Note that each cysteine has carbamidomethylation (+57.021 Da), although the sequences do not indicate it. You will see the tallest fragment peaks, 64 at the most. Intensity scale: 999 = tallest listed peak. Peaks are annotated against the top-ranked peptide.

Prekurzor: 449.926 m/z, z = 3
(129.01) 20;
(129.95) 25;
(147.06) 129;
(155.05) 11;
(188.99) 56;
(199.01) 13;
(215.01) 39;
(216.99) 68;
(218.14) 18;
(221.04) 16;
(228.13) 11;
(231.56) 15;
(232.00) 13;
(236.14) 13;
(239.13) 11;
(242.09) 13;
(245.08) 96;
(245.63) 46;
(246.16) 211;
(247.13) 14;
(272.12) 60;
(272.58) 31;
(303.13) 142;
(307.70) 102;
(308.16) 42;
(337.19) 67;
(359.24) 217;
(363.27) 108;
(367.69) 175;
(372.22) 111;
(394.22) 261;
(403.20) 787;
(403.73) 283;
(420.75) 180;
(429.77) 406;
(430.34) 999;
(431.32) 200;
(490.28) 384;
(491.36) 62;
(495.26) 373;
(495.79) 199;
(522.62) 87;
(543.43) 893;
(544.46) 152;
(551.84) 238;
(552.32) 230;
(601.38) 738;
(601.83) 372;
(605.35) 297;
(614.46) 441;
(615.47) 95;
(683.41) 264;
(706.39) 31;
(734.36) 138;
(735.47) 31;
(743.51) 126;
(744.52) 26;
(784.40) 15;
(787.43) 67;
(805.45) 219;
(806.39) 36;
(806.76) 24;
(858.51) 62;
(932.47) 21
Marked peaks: 147.06 y1; 245.63 b4(2+); 246.16 y2; 303.13 b2-NH3 or b5(2+); 307.70 y6(2+); 359.24 y3; 363.27 a3; 367.69 b6(2+); 372.22 y7(2+); 394.22 b7-H2O(2+); 403.20 b7(2+); 420.75 y8-H2O(2+); 429.77 y8(2+); 430.34 y4; 431.32 y4 isotope; 490.28 b4; 491.36 b4 isotope; 495.26 b9(2+); 543.43 y5; 544.46 y5 isotope; 551.84 b10(2+); 601.38 b11(2+); 605.35 b5; 614.46 y6; 615.47 y6 isotope; 734.36 b6; 735.47 b6 isotope; 743.51 y7; 744.52 y7 isotope; 787.43 b7-H2O; 805.45 b7; 806.39 b7 isotope; 858.51 y8
Proposed peptides:
  RYAVDEALALVK 99%
Modified residues: none
Chemical formula: C61H102N16O18
Calculated mass: 1346.7558 Da
Cleavages seen: 8 of 11
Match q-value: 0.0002
Source protein: Large ribosomal subunit protein uL1 (rplA, A0A1E7YQK7)
Protein positions: 20-31
Taxon: Acidithiobacillus caldus
Residues whose order the peaks leave open: R1-V4

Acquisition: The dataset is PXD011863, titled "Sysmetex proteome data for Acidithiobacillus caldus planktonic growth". Sample: Acidithiobacillus caldus. The sample: material: planktonic cells. Peptides were generated by digestion with trypsin. Data acquired on LTQ Orbitrap Elite. MS2 resolution: low (0.5 m/z tolerance).